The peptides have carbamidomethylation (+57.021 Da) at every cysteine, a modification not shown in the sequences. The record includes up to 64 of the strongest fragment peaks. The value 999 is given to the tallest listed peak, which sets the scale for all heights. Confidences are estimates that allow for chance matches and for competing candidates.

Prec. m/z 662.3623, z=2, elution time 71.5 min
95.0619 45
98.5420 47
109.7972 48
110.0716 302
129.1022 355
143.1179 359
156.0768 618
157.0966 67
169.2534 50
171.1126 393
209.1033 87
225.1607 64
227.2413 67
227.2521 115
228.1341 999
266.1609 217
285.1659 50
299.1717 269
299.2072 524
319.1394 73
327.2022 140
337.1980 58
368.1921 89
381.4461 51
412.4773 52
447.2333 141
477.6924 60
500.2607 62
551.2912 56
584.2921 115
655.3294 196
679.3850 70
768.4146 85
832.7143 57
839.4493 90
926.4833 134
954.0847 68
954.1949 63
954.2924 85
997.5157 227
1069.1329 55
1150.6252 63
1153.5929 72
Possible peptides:
- VAGVASALAHKYH (0.99)
Molecular formula: C60H94N18O16
Monoisotopic mass: 1322.7095 Da
Mass error: +0.4 ppm
Intensity explained: 82%
Precursor neutral mass: 1322.710 Da
Termini: one end was not made by the enzyme
Peak annotations: 110.0716 H immonium, 129.1022 internal-GV-CO, 143.1179 a2, 156.0768 y1, 157.0966 internal-GV, 171.1126 b2, 209.1033 internal-AH, 228.1341 b3, 266.1609 internal-HK, 299.1717 internal-AGVA, 299.2072 a4, 319.1394 y2, 327.2022 b4, 337.1980 internal-AHK, 447.2333 y3, 500.2607 internal-AHKY, 584.2921 y4, 655.3294 y5, 768.4146 y6, 839.4493 y7, 926.4833 y8, 997.5157 y9, 1150.6252 b12-H2O

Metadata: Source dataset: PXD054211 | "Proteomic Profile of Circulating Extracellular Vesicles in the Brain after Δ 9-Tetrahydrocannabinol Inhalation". Sample source (organism): Rattus norvegicus. The protease used was trypsin. The mass spectrometer was Q Exactive HF-X.